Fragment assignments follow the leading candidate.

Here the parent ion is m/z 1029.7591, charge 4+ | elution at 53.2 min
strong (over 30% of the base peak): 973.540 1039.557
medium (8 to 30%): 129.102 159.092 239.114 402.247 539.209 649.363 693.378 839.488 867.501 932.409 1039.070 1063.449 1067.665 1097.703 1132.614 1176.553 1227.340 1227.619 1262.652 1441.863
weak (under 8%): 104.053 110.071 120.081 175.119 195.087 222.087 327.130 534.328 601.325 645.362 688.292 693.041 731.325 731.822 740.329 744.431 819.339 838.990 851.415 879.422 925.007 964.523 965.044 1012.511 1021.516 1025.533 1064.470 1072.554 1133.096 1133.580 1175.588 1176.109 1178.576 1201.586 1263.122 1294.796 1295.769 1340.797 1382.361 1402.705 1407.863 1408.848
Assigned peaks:
104.053 imm M
159.092 imm W
175.119 y1
327.130 DGPG internal
402.247 y4
534.328 y10^2
539.209 PDGPGD internal
645.362 y6
649.363 y20^3
688.292 b6
693.041 y21^3
693.378 y21^3 isotope
731.325 b13-H2O^2
731.822 b13-NH3^2
740.329 b13^2
744.431 y7
819.339 b7
838.990 y17^2
839.488 y17^2 isotope
867.501 y18^2
925.007 y19^2
932.409 b8
964.523 y20-H2O^2
965.044 y20-NH3^2
973.540 y20^2
1039.070 y21^2
1063.449 b9
1067.665 y10
1176.553 b10
1262.652 y25^2
1294.796 y13
1407.863 y14
Possible sequences:
1) NKDSDQMLMITDSLACSWMPDGPGDLGGLPIIVKDGVAR, probability 0.99
Modified residues: none | Elemental formula: C176H287N47O58S4 | Calculated mass: 4114.9836 Da | Error: +5.8 ppm | Protein: N-acetylglucosamine-6-phosphate deacetylase (Amuc_0948, B2UQP5) | Protein positions: 262-300

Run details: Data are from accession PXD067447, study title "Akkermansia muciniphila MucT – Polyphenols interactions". Sample organism: Akkermansia muciniphila ATCC BAA-835. The sample: strain: MucT (ATCC BAA-835); material: cells; medium: basal medium; treatment: vehicle control; time: 21 h. The sample was digested using trypsin. These are HCD spectra acquired on Orbitrap Exploris 480.